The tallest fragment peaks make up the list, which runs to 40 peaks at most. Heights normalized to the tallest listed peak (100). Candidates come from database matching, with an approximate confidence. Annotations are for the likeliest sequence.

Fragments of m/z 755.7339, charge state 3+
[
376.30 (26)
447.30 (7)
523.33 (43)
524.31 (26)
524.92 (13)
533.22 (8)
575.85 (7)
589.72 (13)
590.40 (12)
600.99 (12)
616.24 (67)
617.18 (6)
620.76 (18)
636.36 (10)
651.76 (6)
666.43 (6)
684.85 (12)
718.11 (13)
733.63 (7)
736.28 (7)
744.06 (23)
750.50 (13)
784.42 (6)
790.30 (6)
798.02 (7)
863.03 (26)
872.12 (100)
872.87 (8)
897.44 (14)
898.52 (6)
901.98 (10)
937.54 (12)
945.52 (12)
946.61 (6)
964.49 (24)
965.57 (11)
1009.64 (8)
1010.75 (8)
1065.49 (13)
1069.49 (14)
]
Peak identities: 376.30 is y1 +K(tmt) | 523.33 is y2 +F | 636.36 is y3 +L | 750.50 is y4 +N | 1069.49 is y7 +N(deam)GF | 600.99 is y8++ +M | 651.76 is y9++ +T | 964.49 is b6 | 1065.49 is b7 +T | 533.22 is b7++ | 684.85 is b10++ +MN(deam)G | 872.12 is b13++ +FNL | 945.52 is b14++ +F | 937.54 is y6-NH3 | 589.72 is b8-H2O++ | 863.03 is b13-H2O++ | 897.44 is y5 or y13++ | 965.57 is b6 isotope
ID: (tmt)-LESYEITMN(deam)GFNLFK(tmt) (prob. 0.95)
Formula: C99[13C]8H163N19[15N]2O30S; Precursor mass error: -0.3 ppm; Matched intensity: 57%; Bond coverage: 8 of 14; Protein match: Ubiquitin carboxyl-terminal hydrolase 24 (USP24, Q9UPU5); Observed mass: 2264.180 Da

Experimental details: Organism: Homo sapiens. The sample: fraction: 18. Peptides were produced with trypsin as the protease. Acquisition details: instrument Orbitrap Fusion Lumos, fragmentation CID. Fragment masses are of low resolution, good to about 0.5 m/z.